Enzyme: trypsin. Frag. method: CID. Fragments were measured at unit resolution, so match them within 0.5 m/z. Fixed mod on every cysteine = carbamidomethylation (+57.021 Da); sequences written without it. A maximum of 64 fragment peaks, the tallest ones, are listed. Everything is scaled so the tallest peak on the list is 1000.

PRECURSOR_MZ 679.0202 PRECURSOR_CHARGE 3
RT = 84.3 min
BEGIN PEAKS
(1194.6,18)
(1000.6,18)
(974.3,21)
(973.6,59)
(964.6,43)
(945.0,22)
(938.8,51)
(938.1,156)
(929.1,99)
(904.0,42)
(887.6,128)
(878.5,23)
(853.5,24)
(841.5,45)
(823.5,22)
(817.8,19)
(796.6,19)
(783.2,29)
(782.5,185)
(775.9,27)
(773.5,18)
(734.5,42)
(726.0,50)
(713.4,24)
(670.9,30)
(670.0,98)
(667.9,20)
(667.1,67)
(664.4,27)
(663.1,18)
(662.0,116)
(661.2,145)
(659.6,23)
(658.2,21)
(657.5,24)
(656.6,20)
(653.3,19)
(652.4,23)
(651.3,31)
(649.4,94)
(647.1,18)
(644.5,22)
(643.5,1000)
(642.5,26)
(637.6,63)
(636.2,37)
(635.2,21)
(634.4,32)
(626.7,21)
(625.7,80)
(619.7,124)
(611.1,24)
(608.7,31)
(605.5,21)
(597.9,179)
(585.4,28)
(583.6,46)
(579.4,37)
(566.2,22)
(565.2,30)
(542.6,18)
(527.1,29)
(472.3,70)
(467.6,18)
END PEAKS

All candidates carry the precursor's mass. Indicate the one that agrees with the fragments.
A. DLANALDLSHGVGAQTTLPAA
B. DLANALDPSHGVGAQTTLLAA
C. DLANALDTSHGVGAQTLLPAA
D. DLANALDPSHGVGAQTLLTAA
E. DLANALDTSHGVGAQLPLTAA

E
How many b and y ions does each candidate match? 11 for A, 9 for B, 13 for C, 10 for D and 16 for E.

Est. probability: 0.99
Assignments: 472.3: y5, 585.4: y6, 597.9: b12^2, 726.0: b15^2, 775.9: y16^2, 782.5: b16^2, 823.5: y9-H2O, 841.5: y9, 887.6: b18^2, 904.0: y19^2, 929.1: b19-H2O^2, 938.1: b19^2, 973.6: b20^2, 1194.6: b12